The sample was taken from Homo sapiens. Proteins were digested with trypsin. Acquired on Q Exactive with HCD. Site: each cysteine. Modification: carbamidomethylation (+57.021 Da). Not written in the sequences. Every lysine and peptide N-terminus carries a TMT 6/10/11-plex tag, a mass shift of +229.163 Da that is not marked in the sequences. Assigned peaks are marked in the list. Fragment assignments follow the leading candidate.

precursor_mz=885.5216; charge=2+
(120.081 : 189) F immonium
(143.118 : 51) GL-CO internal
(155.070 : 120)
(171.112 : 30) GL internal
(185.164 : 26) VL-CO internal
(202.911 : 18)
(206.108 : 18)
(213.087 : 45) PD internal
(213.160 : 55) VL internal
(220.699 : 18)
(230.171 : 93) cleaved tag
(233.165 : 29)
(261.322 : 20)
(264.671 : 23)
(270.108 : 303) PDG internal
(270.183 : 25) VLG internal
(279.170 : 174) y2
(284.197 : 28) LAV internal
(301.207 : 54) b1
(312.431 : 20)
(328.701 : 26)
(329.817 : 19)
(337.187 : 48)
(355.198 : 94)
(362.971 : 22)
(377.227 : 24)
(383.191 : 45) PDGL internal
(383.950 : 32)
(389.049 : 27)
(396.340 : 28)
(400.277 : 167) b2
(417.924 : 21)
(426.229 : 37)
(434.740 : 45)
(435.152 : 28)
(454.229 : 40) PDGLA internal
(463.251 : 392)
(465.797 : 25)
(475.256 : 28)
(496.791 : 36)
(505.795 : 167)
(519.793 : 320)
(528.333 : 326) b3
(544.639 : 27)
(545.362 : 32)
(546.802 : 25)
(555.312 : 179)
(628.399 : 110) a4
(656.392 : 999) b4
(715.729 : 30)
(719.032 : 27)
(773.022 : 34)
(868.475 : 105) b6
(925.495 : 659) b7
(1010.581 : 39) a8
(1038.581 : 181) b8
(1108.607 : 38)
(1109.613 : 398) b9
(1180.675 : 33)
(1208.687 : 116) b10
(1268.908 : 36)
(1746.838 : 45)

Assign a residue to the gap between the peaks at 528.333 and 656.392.
The separation is 128.059, consistent with glutamine (Q) at residue mass 128.059.

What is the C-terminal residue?
Leucine or isoleucine, L/I.

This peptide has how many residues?
15 amino acid residues.

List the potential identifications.
1. AVQQPDGLAVLGIFL | secure, 99%

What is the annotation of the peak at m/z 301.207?
The ion b1 accounts for m/z 301.207: the first residue (A), charge 1+.